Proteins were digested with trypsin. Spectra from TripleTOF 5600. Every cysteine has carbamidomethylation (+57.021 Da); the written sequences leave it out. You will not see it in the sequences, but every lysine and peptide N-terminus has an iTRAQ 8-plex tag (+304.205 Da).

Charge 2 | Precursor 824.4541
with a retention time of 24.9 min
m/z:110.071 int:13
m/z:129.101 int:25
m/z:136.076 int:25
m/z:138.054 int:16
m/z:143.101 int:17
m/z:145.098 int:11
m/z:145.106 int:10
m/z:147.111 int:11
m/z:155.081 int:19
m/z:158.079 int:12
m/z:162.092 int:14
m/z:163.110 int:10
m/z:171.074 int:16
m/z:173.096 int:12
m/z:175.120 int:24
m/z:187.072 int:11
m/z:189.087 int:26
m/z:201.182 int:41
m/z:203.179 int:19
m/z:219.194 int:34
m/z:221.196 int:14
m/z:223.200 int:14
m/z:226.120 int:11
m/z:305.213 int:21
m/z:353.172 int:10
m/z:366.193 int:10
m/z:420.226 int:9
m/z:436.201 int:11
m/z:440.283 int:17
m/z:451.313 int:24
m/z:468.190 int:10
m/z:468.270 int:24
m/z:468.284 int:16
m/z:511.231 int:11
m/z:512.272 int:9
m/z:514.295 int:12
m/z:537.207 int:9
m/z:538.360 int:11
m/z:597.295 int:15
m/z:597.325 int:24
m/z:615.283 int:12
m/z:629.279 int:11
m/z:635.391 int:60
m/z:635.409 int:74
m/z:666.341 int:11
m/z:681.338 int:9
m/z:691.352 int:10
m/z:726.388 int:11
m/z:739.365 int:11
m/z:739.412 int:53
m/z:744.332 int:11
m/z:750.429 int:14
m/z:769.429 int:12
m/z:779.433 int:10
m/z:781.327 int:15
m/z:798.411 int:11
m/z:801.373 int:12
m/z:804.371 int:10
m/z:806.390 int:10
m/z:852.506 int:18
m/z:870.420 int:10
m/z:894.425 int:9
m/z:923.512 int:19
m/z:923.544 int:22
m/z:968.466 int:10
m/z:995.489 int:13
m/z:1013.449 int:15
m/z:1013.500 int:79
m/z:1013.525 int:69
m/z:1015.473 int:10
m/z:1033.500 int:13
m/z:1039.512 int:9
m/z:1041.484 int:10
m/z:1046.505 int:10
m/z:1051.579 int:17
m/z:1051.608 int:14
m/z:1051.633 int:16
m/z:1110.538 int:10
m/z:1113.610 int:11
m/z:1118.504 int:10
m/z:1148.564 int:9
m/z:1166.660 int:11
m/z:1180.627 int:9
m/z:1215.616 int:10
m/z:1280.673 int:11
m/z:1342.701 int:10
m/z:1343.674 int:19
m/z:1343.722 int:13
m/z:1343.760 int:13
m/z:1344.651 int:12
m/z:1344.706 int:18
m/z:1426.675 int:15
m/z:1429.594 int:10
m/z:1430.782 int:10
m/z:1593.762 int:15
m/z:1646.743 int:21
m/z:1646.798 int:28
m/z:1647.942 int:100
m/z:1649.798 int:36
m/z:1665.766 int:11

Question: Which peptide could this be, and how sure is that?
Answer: YESLTDPSK
Confidence: near certain

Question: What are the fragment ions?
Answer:
Imm-Y	136.076
intact tag	305.213
a1	440.283
y1	451.313
b1	468.270
y2	538.360
b2	597.325
y3	635.409
b3-18	666.341
y4	750.429
b4-18	779.433
b6-18	995.489
b6	1013.500
y7	1051.608
y8	1180.627

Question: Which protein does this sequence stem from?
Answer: Heat shock protein 90 alpha family class A member 1 (HSP90AA1, A0ABI7XXT9), residues 116 to 124; it is shared, with other genes numbering 1.

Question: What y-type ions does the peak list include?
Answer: y1, y2, y3, y4, y7 and y8.

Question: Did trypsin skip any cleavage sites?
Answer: No site was missed.